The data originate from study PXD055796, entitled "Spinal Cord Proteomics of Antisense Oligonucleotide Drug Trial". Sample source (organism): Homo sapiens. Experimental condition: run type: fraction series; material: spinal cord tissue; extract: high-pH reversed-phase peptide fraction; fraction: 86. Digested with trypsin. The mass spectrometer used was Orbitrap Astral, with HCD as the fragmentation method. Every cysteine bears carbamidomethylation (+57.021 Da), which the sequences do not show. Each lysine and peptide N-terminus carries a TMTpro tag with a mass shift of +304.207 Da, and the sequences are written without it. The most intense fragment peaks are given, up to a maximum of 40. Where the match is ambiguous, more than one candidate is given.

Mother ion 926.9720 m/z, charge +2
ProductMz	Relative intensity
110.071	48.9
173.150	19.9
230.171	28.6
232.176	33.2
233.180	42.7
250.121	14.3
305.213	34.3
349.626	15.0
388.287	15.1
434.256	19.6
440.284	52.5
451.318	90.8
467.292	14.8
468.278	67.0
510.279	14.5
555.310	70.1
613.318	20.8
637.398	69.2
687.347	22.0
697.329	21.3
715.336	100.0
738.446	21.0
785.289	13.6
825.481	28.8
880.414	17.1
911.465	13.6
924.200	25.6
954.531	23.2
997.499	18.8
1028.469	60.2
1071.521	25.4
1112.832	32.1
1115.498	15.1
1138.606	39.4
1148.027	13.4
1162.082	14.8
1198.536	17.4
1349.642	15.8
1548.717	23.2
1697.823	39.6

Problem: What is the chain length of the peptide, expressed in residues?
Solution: The peptide has 10 residues.

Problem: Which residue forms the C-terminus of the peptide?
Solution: K = lysine.

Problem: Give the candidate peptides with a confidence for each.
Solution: YSCPSESTWK (secure)

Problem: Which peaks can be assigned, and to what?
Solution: 451.318 = y1+, 637.398 = y2+, 738.446 = y3+, 825.481 = y4+, 954.531 = y5+, 1138.606 = y7+, 468.278 = b1+, 555.310 = b2+, 715.336 = b3+, 1028.469 = b6+, 1115.498 = b7+, 697.329 = b3-H2O+, 1198.536 = b8-H2O+, 440.284 = a1+, 687.347 = a3+, 305.213 = whole tag